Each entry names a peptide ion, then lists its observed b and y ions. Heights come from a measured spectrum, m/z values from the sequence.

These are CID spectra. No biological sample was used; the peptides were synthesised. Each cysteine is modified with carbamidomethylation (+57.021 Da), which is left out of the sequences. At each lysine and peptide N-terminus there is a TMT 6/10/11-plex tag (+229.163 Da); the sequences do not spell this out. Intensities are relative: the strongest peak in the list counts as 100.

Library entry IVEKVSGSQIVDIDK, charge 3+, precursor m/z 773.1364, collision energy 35
* '343.254': 12 "b1"
* '376.276': 62 "y1"
* '409.745': 2 "y5 2+"
* '442.323': 5 "b2"
* '464.815': 5 "b4 2+"
* '491.303': 14 "y2"
* '514.349': 15 "b5 2+"
* '530.316': 5 "y7 2+"
* '557.865': 12 "b6 2+"
* '571.365': 8 "b3"
* '586.376': 17 "b7 2+"
* '602.343': 6 "y9 2+"
* '604.387': 36 "y3"
* '629.892': 21 "b8 2+"
* '693.922': 58 "b9 2+"
* '695.393': 11 "y11 2+"
* '719.414': 36 "y4"
* '750.464': 95 "b10 2+"
* '799.998': 32 "b11 2+"
* '818.482': 33 "y5"
* '857.511': 100 "b12 2+"
* '874.022': 11 "y12 2+"
* '914.053': 12 "b13 2+"
* '928.623': 8 "b4"
* '931.566': 15 "y6"
* '938.543': 9 "y13 2+"
* '971.567': 65 "b14 2+"
* '988.077': 24 "y14 2+"
* '1027.692': 8 "b5"
* '1059.625': 3 "y7"
* '1114.724': 6 "b6"
* '1146.657': 5 "y8"
* '1171.745': 3 "b7"
* '1203.678': 6 "y9"
* '1258.777': 2 "b8"
* '1290.710': 6 "y10"
* '1386.836': 12 "b9"
* '1389.779': 20 "y11"
* '1714.015': 2 "b12"

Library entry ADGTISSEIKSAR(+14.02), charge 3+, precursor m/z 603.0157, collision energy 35
* '189.135': 16 "y1"
* '260.172': 3 "y2"
* '301.207': 11 "b1"
* '347.204': 7 "y3"
* '352.734': 5 "y4 2+"
* '409.276': 63 "y5 2+"
* '416.234': 70 "b2"
* '473.256': 14 "b3"
* '517.314': 11 "y7 2+"
* '560.830': 12 "y8 2+"
* '574.303': 37 "b4"
* '617.372': 9 "y9 2+"
* '667.896': 12 "y10 2+"
* '687.387': 41 "b5"
* '696.406': 80 "y11 2+"
* '704.462': 8 "y4"
* '730.922': 54 "b10 2+"
* '753.920': 37 "y12 2+"
* '774.419': 66 "b6"
* '809.956': 100 "b12 2+"
* '817.546': 47 "y5"
* '861.452': 6 "b7"
* '946.588': 3 "y6"
* '990.494': 24 "b8"
* '1033.620': 4 "y7"
* '1103.578': 5 "b9"
* '1120.652': 9 "y8"
* '1233.736': 3 "y9"

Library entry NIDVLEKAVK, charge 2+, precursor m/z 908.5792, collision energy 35
* '344.213': 12 "b1"
* '376.276': 50 "y1"
* '457.297': 14 "b2"
* '475.344': 45 "y2"
* '516.845': 9 "y5 2+"
* '546.381': 14 "y3"
* '572.324': 100 "b3"
* '573.387': 18 "y6 2+"
* '622.921': 47 "y7 2+"
* '635.892': 19 "b7 2+"
* '671.393': 48 "b4"
* '680.434': 11 "y8 2+"
* '720.945': 10 "b9 2+"
* '736.976': 18 "y9 2+"
* '784.477': 30 "b5"
* '903.639': 6 "y4"
* '913.519': 5 "b6"
* '1032.682': 30 "y5"
* '1145.766': 34 "y6"
* '1244.834': 50 "y7"
* '1270.777': 43 "b7"
* '1341.814': 34 "b8"
* '1359.861': 24 "y8"
* '1440.883': 67 "b9"
* '1472.945': 10 "y9"

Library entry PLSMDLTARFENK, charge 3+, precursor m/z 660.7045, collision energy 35
* '376.276': 6 "y1"
* '440.307': 4 "b2"
* '461.769': 1 "y5 2+"
* '490.319': 15 "y2"
* '497.288': 3 "y6 2+"
* '527.339': 5 "b3"
* '547.811': 2 "y7 2+"
* '604.353': 100 "y8 2+"
* '607.842': 10 "b9 2+"
* '619.361': 7 "y3"
* '681.376': 1 "b10 2+"
* '727.387': 1 "y10 2+"
* '745.897': 12 "b11 2+"
* '766.430': 10 "y4"
* '770.903': 9 "y11 2+"
* '773.406': 46 "b5"
* '802.919': 5 "b12 2+"
* '827.445': 6 "y12 2+"
* '886.491': 4 "b6"
* '987.538': 2 "b7"
* '1058.575': 1 "b8"

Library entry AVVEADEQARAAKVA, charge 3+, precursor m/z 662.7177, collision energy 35
* '301.207': 11 "b1"
* '400.276': 11 "b2"
* '458.301': 6 "y7 2+"
* '499.344': 17 "b3"
* '522.330': 22 "y8 2+"
* '546.381': 17 "y3"
* '586.851': 83 "y9 2+"
* '628.387': 22 "b4"
* '644.365': 44 "y10 2+"
* '649.849': 6 "b10 2+"
* '679.883': 22 "y11 2+"
* '688.456': 11 "y5"
* '699.424': 6 "b5"
* '744.404': 11 "y12 2+"
* '793.939': 28 "y13 2+"
* '814.451': 56 "b6"
* '843.473': 28 "y14 2+"
* '899.515': 6 "b13 2+"
* '915.594': 100 "y7"
* '943.493': 11 "b7"

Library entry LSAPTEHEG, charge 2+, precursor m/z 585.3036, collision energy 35
* '342.141': 10 "y3"
* '343.254': 4 "b1"
* '430.286': 2 "b2"
* '471.183': 2 "y4"
* '483.266': 67 "b7 2+"
* '501.323': 11 "b3"
* '547.788': 100 "b8 2+"
* '669.284': 4 "y6"
* '699.424': 8 "b5"
* '740.321': 1 "y7"
* '827.353': 4 "y8"
* '828.466': 55 "b6"
* '965.525': 3 "b7"

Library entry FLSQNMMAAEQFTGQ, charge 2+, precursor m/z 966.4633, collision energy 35
* '305.146': 6 "y3"
* '377.239': 11 "b1"
* '452.214': 23 "y4"
* '490.323': 23 "b2"
* '577.355': 23 "b3"
* '580.273': 26 "y5"
* '705.413': 20 "b4"
* '709.315': 43 "y6"
* '780.352': 51 "y7"
* '819.456': 31 "b5"
* '851.389': 51 "y8"
* '950.497': 43 "b6"
* '982.430': 17 "y9"
* '1081.537': 89 "b7"
* '1113.470': 14 "y10"
* '1152.574': 89 "b8"
* '1223.611': 100 "b9"
* '1227.513': 11 "y11"
* '1352.654': 89 "b10"
* '1355.572': 3 "y12"
* '1442.604': 14 "y13"
* '1480.713': 43 "b11"
* '1555.688': 6 "y14"
* '1627.781': 23 "b12"
* '1728.829': 3 "b13"

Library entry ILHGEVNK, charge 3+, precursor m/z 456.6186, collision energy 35
* '245.663': 1 "y2 2+"
* '295.197': 6 "y3 2+"
* '297.202': 23 "b3 2+"
* '325.713': 22 "b4 2+"
* '343.254': 23 "b1"
* '359.718': 2 "y4 2+"
* '376.276': 43 "y1"
* '388.229': 3 "y5 2+"
* '390.234': 100 "b5 2+"
* '439.768': 42 "b6 2+"
* '490.319': 73 "y2"
* '496.790': 23 "b7 2+"
* '589.387': 40 "y3"
* '593.397': 28 "b3"
* '650.419': 3 "b4"
* '718.430': 6 "y4"
* '775.451': 12 "y5"
* '779.461': 3 "b5"